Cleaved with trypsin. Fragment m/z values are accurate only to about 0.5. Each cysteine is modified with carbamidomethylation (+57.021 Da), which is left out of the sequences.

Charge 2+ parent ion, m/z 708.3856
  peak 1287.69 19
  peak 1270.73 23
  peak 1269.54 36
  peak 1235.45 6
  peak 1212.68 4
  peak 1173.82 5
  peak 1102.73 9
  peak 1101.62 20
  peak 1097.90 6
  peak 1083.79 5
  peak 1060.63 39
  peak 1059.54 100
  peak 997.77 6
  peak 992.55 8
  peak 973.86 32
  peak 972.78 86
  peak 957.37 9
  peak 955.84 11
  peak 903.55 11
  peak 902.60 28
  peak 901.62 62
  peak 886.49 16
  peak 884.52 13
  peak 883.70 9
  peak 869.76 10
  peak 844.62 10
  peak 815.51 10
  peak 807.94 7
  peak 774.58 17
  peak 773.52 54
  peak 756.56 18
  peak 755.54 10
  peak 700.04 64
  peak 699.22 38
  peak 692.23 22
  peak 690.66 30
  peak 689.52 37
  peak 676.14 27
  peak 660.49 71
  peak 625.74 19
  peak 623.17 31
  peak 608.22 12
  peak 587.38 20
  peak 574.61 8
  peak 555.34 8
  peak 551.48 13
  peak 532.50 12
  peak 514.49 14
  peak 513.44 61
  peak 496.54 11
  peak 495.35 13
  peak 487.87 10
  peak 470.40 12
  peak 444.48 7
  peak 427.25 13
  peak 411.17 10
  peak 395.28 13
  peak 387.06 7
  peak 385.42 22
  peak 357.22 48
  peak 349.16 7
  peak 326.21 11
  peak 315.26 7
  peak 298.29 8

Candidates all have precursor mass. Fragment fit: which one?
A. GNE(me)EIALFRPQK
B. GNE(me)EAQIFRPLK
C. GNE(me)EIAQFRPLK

Choice B (GNE(me)EAQIFRPLK). Count the b and y ions that match: 7 for A, 16 for B and 13 for C.

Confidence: 0.90
Peak annotations:
- b3-17, 298.29
- b3, 315.26
- y3, 357.22
- b4-17, 427.25
- y4-18, 495.35
- y4, 513.44
- y4 13C, 514.49
- y9(2+), 551.48
- y10(2+), 623.17
- y5, 660.49
- precursor-18(2+), 699.22
- b7 or y6-17, 756.56
- y6, 773.52
- y6 13C, 774.58
- y7-17, 884.52
- b8-17, 886.49
- y7, 901.62
- y7 13C, 902.60
- y8, 972.78
- y8 13C, 973.86
- b9, 1059.54
- b9 13C, 1060.63
- y9-18, 1083.79
- y9, 1101.62
- y9 13C, 1102.73
- b11, 1269.54
- b11 13C, 1270.73